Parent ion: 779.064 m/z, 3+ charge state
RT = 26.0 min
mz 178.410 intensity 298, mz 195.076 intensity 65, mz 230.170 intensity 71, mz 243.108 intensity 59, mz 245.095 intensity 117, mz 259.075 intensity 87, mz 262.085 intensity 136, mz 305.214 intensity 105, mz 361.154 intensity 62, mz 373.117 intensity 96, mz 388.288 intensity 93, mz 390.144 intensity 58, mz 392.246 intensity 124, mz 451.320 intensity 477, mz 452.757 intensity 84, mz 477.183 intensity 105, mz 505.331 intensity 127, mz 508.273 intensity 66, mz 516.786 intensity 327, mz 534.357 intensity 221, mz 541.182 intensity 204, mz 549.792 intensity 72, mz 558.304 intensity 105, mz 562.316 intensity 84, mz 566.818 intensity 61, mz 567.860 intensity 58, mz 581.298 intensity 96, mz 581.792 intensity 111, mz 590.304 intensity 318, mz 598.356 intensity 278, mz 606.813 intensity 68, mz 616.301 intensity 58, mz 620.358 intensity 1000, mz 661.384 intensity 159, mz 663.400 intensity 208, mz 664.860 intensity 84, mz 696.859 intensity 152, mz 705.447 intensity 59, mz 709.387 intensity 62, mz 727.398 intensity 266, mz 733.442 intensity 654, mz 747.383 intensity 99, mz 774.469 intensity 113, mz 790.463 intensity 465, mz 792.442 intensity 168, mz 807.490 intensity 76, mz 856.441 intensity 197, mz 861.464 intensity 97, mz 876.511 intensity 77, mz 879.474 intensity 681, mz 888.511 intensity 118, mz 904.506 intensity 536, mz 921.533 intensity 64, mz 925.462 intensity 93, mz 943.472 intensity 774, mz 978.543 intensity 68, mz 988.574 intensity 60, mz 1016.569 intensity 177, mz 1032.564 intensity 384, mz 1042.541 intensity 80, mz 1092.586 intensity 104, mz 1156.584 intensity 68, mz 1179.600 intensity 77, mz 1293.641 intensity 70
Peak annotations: 451.320 [y1], 598.356 [y2], 727.398 [y3], 856.441 [y4], 943.472 [y5], 1042.541 [y6], 1156.584 [y7], 392.246 [b1], 505.331 [b2], 620.358 [b3], 733.442 [b4], 790.463 [b5], 904.506 [b6], 1032.564 [b7], 1179.600 [b8], 1293.641 [b9], 534.357 [y2-CH4SO], 663.400 [y3-CH4SO], 709.387 [y3-H2O], 792.442 [y4-CH4SO], 879.474 [y5-CH4SO], 925.462 [y5-H2O], 978.543 [y6-CH4SO], 1092.586 [y7-CH4SO], 705.447 [a4], 876.511 [a6], 243.108 [NQ internal], 262.085 [M(+15.99)N internal], 361.154 [M(+15.99)NV internal], 390.144 [NQM(+15.99) internal], 305.214 [intact tag]
Interpretation: (+304.21)-SLDIGNQM(+15.99)NVSEEM(+15.99)K(+304.21)
Assignment confidence: 0.99
Theoretical neutral mass: 2334.1692 Da
Backbone bonds with an ion: 14 of 14
Protein match: SCY1-like protein 2 (SCYL2, Q6P3W7)
Taxon: Homo sapiens
Residues whose order the peaks leave open: none

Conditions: Origin (species): Homo sapiens. Sample conditions: strain: HCT116; material: cell lysate; extract: soluble fraction after 48-58 °C heat gradient; multiplexed treatments: water control, O-acetyl-ADP-ribose, ADP-ribose, nicotinamide, NAD, AMP (1 mM each). Digestion protease: trypsin. Setup: Orbitrap Fusion Lumos, HCD.